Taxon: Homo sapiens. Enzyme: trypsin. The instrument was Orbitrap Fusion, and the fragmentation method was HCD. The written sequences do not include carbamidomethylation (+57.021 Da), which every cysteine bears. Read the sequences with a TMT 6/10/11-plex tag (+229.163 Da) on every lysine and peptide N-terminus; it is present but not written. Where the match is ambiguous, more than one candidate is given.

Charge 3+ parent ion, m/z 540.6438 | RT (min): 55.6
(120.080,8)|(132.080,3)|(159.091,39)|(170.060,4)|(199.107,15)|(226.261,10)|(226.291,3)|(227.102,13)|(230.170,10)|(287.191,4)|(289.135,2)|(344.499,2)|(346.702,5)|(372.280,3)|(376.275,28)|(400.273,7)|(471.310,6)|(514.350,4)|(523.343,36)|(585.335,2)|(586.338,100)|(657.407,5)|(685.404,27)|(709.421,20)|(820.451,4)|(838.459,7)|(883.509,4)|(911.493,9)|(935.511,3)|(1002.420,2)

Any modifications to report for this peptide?
No, none.

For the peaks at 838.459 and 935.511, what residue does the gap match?
The difference is 97.052, which corresponds to proline (P), residue mass 97.053.

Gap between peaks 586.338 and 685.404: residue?
The two peaks differ by 99.066; this matches valine (V), residue mass 99.068.

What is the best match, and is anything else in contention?
GIADVPEWFK
ID confidence: very high, 99%

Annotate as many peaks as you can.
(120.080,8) [F immonium]|(132.080,3) [?]|(159.091,39) [W immonium]|(170.060,4) [?]|(199.107,15) [PE-CO internal]|(226.261,10) [?]|(226.291,3) [?]|(227.102,13) [PE internal]|(230.170,10) [whole tag]|(287.191,4) [b1]|(289.135,2) [?]|(344.499,2) [?]|(346.702,5) [y3-NH3(2+)]|(372.280,3) [a2]|(376.275,28) [y1]|(400.273,7) [b2]|(471.310,6) [b3]|(514.350,4) [?]|(523.343,36) [y2]|(585.335,2) [?]|(586.338,100) [b4]|(657.407,5) [a5]|(685.404,27) [b5]|(709.421,20) [y3]|(820.451,4) [y4-H2O]|(838.459,7) [y4]|(883.509,4) [a7]|(911.493,9) [b7]|(935.511,3) [y5]|(1002.420,2) [?]

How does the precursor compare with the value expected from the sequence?
Error in ppm: -1.8 (calculated m/z 540.6448).

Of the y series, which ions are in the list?
y1, y2, y3, y4 and y5.